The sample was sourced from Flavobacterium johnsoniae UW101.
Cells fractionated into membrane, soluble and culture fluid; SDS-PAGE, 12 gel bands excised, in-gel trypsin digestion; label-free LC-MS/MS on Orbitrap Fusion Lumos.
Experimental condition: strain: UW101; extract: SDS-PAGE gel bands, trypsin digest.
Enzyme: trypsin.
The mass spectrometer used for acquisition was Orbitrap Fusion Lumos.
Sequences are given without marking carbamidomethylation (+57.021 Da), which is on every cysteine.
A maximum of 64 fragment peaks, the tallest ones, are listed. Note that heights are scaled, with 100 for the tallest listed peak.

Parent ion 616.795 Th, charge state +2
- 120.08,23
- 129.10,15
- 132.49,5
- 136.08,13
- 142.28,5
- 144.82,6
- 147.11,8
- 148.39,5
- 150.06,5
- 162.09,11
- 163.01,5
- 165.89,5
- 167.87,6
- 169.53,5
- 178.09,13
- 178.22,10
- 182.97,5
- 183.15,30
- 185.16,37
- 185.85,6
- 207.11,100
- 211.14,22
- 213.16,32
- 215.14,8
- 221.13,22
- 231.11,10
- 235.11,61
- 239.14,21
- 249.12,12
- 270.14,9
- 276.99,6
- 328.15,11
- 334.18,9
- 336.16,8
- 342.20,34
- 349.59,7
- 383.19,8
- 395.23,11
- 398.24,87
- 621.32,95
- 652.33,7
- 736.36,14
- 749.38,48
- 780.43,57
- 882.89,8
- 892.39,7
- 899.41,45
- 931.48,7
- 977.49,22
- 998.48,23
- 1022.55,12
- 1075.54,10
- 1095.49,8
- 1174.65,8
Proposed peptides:
1) SFVYDPETFK, 0.99
Chemical formula: C59H81N11O18 | Intensity explained: 40% | Cleavages seen: 6 of 9 | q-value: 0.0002 | Protein's organism: Flavobacterium johnsoniae
Explained peaks: 120.08 (immonium F), 129.10 (y1-H2O), 136.08 (immonium Y), 147.11 (y1), 207.11 (a2), 235.11 (b2), 328.15 (int PET), 334.18 (b3), 395.23 (y3), 621.32 (y5), 736.36 (y6), 899.41 (y7), 998.48 (y8)